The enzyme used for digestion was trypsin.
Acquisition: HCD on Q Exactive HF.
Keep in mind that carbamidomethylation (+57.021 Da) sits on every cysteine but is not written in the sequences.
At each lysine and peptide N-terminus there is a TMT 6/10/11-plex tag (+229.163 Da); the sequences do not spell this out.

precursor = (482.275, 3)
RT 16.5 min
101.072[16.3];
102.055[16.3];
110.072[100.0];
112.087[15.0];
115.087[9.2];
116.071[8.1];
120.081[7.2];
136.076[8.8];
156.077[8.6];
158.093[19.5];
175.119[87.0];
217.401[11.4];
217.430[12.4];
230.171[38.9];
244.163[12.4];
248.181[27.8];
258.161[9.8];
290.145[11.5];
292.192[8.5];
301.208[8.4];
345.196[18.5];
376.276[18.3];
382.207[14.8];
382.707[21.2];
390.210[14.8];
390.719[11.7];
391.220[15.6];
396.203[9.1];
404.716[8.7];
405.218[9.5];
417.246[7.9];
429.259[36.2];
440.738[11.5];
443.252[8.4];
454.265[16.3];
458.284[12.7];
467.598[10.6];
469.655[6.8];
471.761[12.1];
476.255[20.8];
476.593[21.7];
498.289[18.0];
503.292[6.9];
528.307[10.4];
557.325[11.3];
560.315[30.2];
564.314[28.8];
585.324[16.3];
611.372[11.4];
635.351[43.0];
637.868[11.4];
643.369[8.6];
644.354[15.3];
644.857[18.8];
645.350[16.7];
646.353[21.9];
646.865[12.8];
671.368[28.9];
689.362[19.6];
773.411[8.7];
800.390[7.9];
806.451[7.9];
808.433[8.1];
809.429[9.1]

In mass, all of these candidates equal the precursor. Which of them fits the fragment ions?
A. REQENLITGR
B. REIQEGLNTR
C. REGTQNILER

Answer: B (REIQEGLNTR). Matched b and y ions by option: 3 for A, 10 for B and 3 for C.

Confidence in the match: 99%
Fragment annotation: 101.072 (imm Q), 102.055 (imm E), 112.087 (imm R-NH3), 158.093 (y1-NH3), 175.119 (y1), 230.171 (intact tag), 258.161 (b2^2), 390.210 (y3), 443.252 (b5^2), 471.761 (b6^2), 476.593 (precursor-NH3^3), 498.289 (b2-NH3), 503.292 (y4), 528.307 (b7^2), 560.315 (y5), 585.324 (b8^2), 611.372 (b3-NH3), 689.362 (y6), 800.390 (y7-NH3)
Likely interfering peptide: AQQNHAFLER [z=3] - 417.246 (y3), 557.325 (b3), 564.314 (y4), 635.351 (y5), 671.368 (b4)